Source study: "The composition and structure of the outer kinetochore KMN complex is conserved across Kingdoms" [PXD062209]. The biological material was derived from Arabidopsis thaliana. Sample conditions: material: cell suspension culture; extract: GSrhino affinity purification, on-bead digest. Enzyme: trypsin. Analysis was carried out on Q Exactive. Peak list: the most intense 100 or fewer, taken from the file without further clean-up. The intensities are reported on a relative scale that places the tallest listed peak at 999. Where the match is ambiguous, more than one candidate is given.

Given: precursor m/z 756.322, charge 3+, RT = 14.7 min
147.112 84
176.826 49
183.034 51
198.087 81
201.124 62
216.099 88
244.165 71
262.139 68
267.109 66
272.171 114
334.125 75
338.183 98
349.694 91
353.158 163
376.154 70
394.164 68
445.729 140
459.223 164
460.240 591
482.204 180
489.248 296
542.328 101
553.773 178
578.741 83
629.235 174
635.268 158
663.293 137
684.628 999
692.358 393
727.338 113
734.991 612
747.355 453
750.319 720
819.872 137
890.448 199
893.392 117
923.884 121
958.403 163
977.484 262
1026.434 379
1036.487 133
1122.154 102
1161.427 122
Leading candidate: SQHEM(+15.99)WSGSDESSSQKPTDK
Estimated probability: 0.99
Monoisotopic mass: 2265.9444 Da; Explained intensity: 67%; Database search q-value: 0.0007; Order not shown by the fragments: S1-Q2, W6-D10, S13-K16, P17-T18
Peak labels:
684.628 y18 3+
750.319 p-H2O 3+
734.991 p-CH4SO 3+
460.240 y4
1026.434 y18 2+
489.248 y9 2+
977.484 y9
890.448 y8
482.204 b4
553.773 y10 2+
629.235 b5
353.158 b3
445.729 y8 2+
819.872 y15 2+
1161.427 b10
893.392 y16 2+
349.694 y6-H2O 2+
216.099 b2
147.112 y1
198.087 b2-H2O
262.139 y2
267.109 int. HE